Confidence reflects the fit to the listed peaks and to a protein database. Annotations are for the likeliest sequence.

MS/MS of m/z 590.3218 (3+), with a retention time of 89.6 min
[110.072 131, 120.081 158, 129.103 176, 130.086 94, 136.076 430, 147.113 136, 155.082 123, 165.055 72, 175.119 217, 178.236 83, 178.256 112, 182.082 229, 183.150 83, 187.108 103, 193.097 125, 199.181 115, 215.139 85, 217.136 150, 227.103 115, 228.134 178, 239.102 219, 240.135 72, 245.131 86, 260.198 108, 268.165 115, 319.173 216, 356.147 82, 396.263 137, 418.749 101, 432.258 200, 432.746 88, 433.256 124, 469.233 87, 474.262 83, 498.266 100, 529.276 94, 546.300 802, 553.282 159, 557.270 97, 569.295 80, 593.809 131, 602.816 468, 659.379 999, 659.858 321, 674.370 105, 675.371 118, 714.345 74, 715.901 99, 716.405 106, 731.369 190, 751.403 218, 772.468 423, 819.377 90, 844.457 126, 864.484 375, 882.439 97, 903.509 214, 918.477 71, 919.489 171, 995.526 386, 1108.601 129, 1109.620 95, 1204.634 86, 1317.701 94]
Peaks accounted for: y1 175.119, b2 215.139, y4 474.262, b6 569.295, y6-NH3 714.345, y6 731.369, y7 844.457
Putative IDs: {"ITDPAAVGSLLQEEVAR": "probable, 90%"}
Modified residues: none; Calculated monoisotopic mass: 1767.9367 Da; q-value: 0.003; Observed mass: 1767.944 Da; Order not fixed by the main ion series: I1-T2, D3-A6, V7-L10, Q12-E13, E14-A16

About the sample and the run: The biological source of the sample is Moorella thermoacetica ATCC 39073. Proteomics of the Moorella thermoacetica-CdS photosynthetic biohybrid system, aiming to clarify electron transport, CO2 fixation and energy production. Sample details: strain: ATCC 39073. enzyme=trypsin. MS2 spectra: HCD, acquired on Orbitrap Fusion Lumos.